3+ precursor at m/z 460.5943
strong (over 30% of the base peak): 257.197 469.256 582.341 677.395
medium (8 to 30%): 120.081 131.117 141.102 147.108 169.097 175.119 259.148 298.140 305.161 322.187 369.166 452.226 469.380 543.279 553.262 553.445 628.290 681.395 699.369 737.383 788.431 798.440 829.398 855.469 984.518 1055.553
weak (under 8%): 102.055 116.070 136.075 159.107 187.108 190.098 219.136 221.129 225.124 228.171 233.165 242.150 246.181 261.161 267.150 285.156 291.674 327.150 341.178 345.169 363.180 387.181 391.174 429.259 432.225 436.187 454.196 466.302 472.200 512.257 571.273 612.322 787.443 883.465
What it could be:
1) VKPAESSVIFFR, 99%
PTMs: none | Monoisotopic mass: 1378.7609 Da | Precursor mass error: +0.1 ppm | Matched intensity: 52% | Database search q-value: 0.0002 | Neutral mass: 1378.761 Da | Specificity: one end was not made by the enzyme
Peak identities: {"y4": 582.341, "y3": 469.256, "imm. F": 120.081, "y1": 175.119, "y2": 322.187, "int(PAE)": 298.140, "b7": 699.369, "int(PA)": 169.097, "y2-NH3": 305.161, "b8": 798.440, "y8": 984.518, "int(PA-CO)": 141.102, "y3-NH3": 452.226, "y7": 855.469, "y9": 1055.553, "imm. E": 102.055, "b2": 228.171, "int(PAESSV)": 571.273, "int(IF-CO)": 233.165, "int(IF)": 261.161, "y4^2": 291.674, "int(SV)": 187.108}

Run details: Proteolysis was carried out with trypsin.